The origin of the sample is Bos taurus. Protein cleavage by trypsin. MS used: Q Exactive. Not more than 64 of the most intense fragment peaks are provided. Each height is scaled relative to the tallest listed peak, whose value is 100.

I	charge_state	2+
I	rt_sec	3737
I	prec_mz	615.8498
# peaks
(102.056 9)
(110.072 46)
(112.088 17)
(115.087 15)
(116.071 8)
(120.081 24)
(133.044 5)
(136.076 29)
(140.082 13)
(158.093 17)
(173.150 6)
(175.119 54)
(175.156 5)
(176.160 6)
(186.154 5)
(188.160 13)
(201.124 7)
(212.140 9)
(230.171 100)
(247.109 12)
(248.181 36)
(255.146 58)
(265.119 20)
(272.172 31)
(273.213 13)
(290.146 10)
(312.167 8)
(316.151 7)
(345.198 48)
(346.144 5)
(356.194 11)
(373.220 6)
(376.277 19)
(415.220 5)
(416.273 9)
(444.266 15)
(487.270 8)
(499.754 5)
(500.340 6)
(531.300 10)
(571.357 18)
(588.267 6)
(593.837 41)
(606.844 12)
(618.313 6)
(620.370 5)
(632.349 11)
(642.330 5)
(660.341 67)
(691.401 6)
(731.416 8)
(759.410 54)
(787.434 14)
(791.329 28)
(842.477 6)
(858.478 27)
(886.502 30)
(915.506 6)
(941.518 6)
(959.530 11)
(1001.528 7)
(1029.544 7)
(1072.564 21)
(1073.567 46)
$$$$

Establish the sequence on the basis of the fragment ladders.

The precursor's neutral mass is 1229.685 Da, given m/z 615.8498 and charge 2+.

For the y series, read from the C-terminus and start from water plus a proton (19.018):
y1 175.119: +156.101 = R
y2 272.172: +97.053 = P
y3 373.220: +101.048 = T
y5 571.357: +198.137 = a gap consistent with V + V
y7 787.434: +216.077 = a mass that would fit D + T, or E + S
y8 886.502: +99.068 = V
Subtract the last y ion from the whole peptide (MH+): 344.19 = D with the terminal +229.16

b ions read from the N-terminal end; the starting point is a proton (1.007):
b1 345.198: +344.191 = D with the terminal +229.16
b2 444.266: +99.068 = V
b3 531.300: +87.034 = S
b4 660.341: +129.041 = E
b5 759.410: +99.069 = V
b6 858.478: +99.068 = V
b7 959.530: +101.052 = T
Last b ion to whole peptide (MH+, less water): 253.15 = a mass that would fit P + R

Sequence matched: (tmt)-DVSEVVTPR (theoretical mass 1229.682 Da).

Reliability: 99%
Marked peaks: {"175.12": "y1", "272.17": "y2", "373.22": "y3", "571.36": "y5", "787.43": "y7", "886.50": "y8", "345.20": "b1", "444.27": "b2", "531.30": "b3", "660.34": "b4", "759.41": "b5", "858.48": "b6", "959.53": "b7", "158.09": "y1-NH3", "255.15": "y2-NH3", "356.19": "y3-NH3", "642.33": "b4-H2O", "941.52": "b7-H2O", "416.27": "a2", "632.35": "a4", "731.42": "a5", "606.84": "parent-H2O^2+", "201.12": "internal-VT", "316.15": "internal-VSE", "415.22": "internal-VSEV", "102.06": "Imm-E", "112.09": "Imm-R-NH3", "230.17": "tag ion"}